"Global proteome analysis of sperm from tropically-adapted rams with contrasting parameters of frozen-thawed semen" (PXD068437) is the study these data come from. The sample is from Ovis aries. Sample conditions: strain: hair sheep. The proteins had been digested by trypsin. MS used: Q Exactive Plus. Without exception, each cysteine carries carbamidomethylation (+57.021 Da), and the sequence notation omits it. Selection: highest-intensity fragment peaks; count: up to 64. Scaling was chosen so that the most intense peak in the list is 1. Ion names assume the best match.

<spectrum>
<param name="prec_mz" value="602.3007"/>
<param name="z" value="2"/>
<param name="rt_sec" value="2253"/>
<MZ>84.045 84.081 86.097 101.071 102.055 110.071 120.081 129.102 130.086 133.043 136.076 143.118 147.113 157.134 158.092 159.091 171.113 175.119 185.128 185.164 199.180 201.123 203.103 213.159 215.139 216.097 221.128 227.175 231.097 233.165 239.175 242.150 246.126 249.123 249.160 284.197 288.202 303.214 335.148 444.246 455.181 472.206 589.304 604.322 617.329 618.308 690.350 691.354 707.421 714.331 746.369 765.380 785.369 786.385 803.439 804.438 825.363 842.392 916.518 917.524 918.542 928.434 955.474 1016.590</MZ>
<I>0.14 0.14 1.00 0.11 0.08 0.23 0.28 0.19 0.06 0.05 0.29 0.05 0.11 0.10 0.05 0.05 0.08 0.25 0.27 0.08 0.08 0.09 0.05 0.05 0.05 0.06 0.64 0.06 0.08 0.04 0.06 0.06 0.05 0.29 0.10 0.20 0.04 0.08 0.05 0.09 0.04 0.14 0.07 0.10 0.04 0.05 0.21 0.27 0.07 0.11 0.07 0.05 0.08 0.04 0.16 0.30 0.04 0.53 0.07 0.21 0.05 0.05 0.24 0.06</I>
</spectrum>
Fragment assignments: 175.12 [y1]; 335.15 [y2]; 472.21 [y3]; 714.33 [y5]; 785.37 [y6]; 842.39 [y7]; 955.47 [y8]; 249.12 [b2]; 158.09 [y1-NH3]; 455.18 [y3-NH3]; 825.36 [y7-NH3]; 221.13 [a2]; 143.12 [int(IG-CO)]; 157.13 [int(AL-CO)]; 171.11 [int(IG)]; 185.13 [int(AL)]; 242.15 [int(IGA)]; 84.05 [imm. E-H2O]; 86.10 [imm. L/I]; 102.06 [imm. E]; 110.07 [imm. H]; 120.08 [imm. F]; 133.04 [imm. C(cam)]
Peptide: TFIGALEHCR
Probability correct: 0.99
Next best: none in contention
Mods: only the fixed ones | Elemental formula: C52H82N16O15S | Calculated mass: 1202.5866 Da | Bonds covered: 7 of 9 | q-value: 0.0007 | Observed mass: 1202.587 Da | Cleavage: one end was not made by the enzyme | Residues whose order the peaks leave open: T1-F2, L6-E7